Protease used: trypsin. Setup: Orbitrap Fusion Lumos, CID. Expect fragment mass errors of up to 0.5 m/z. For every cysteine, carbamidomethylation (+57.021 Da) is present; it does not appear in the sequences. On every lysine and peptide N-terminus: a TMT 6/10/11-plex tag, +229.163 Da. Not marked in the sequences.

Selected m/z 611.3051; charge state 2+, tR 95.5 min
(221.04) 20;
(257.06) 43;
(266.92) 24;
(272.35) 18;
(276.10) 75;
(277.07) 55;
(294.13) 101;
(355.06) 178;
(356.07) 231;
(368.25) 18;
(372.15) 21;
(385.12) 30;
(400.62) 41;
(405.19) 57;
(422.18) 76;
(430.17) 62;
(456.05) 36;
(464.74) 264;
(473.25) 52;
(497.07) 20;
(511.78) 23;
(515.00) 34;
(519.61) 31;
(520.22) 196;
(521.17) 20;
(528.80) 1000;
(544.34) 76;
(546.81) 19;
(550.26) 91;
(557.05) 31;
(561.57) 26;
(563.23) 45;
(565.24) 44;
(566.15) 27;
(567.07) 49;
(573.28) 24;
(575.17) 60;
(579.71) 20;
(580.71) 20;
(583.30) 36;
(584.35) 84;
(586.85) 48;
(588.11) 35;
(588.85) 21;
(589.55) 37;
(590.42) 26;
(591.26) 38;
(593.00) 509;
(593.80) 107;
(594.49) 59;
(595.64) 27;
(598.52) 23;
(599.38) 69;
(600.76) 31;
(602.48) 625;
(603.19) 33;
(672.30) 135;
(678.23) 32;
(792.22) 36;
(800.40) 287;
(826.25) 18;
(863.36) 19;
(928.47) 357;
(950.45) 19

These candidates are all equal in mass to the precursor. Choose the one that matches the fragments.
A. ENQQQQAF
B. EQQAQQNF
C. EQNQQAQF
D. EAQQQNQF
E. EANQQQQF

E, EANQQQQF. How many b and y ions does each candidate match? 2 for A, 1 for B, 3 for C, 5 for D and 11 for E.

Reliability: very high, 99%
Explained peaks:
276.10 → y2-H2O
294.13 → y2
405.19 → y3-NH3
422.18 → y3
430.17 → b2
544.34 → b3
550.26 → y4
602.48 → precursor-H2O++
672.30 → b4
678.23 → y5
800.40 → b5
928.47 → b6